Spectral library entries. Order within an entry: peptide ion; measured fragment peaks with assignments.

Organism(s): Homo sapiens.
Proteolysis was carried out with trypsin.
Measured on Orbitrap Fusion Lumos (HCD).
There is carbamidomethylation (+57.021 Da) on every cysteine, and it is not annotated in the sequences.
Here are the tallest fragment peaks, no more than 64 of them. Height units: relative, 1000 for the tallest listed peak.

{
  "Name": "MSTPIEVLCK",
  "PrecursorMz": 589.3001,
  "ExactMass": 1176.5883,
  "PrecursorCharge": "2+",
  "mzs": [110.071,119.081,120.081,127.086,129.102,130.086,136.076,147.113,155.082,155.118,158.092,159.077,169.134,175.119,183.149,185.165,186.123,187.071,195.076,197.129,199.180,200.139,201.068,203.122,211.144,212.103,213.159,217.137,230.113,233.164,249.124,274.186,277.120,288.202,302.117,307.143,331.198,340.188,361.184,420.229,428.251,429.740,439.255,445.760,489.199,503.195,519.297,547.247,618.288,637.368,648.340,690.373,705.262,714.270,717.393,736.431,761.422,765.356,788.425,793.459,858.476,890.507,917.469,947.530],
  "intensities": [135,378,1000,107,280,121,433,278,159,187,105,139,121,708,177,342,138,115,107,99,135,108,148,190,93,108,145,95,255,203,106,100,95,106,129,235,107,140,316,154,525,167,143,96,119,250,118,126,134,260,274,98,131,129,160,96,166,107,99,186,342,100,165,305],
  "ion": ["","","","","y_1-H2O","y_1-NH3","","y_1","","","","","","","","","","","","","","","b_2-H2O","","","","","","","","","","","","b_3-H2O","y_2","","","","y_3","","y_7 2+","","","","","y_4","","","","y_5","","","","","","y_6","","","","y_7","","",""]
}
Match probability: 0.99